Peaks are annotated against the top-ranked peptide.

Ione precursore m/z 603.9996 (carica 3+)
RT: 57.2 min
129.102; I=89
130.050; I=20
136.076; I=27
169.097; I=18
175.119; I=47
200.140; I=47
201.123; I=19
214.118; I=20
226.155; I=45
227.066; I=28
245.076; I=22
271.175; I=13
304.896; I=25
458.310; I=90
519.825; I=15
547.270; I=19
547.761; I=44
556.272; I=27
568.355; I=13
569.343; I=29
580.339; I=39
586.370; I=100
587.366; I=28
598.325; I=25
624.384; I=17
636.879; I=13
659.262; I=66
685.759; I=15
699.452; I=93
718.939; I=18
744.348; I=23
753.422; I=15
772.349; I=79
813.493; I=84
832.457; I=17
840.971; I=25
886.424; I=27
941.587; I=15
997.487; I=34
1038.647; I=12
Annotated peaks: 586.37 is y(5); 699.45 is y(6); 458.31 is y(4); 813.49 is y(7); 772.35 is b(6); 659.26 is b(5); 175.12 is y(1); 226.16 is internal-PK; 547.76 is b(9)-NH3++; 997.49 is b(8); 569.34 is y(5)-NH3; 227.07 is b(2)-H2O; 556.27 is b(9)++; 840.97 is y(14)++; 598.33 is parent-NH3+++; 744.35 is a(6); 245.08 is b(2); 130.05 is b(1); 547.27 is b(9)-H2O++; 718.94 is y(12)++; 832.46 is y(14)-NH3++; 519.83 is y(9)++; 941.59 is y(8); 271.18 is y(2)-NH3; 1038.65 is y(9)
First choice: [Acetyl]-SDEERLPKNLQGLLR, 99%
Modifications: acetylation on the N-terminus; Theoretical neutral mass: 1808.9745 Da; Error: +1.4 ppm; Intensity explained: 71%; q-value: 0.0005; Protein match: Nucleotide exchange factor Fes1 domain-containing protein (HERILL_LOCUS2891, A0A7R8UGQ0); Protein positions: 2-16; Species: Hermetia illucens; Precursor neutral mass: 1808.977 Da; Stretches of unproven order: E4-R5, G12-L14

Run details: Organism: Hermetia illucens. The study looks for antimicrobial peptides that black soldier fly larvae make when challenged with the sulfate-reducing bacterium Desulfovibrio vulgaris. Fifth-instar larvae injected with D. vulgaris were compared with untreated control larvae by peptidomics, and upregulated peptides were screened as antimicrobial candidates. No digest: the peptides were measured without adding a protease. The spectra come from Q Exactive HF-X, and fragmentation was by HCD.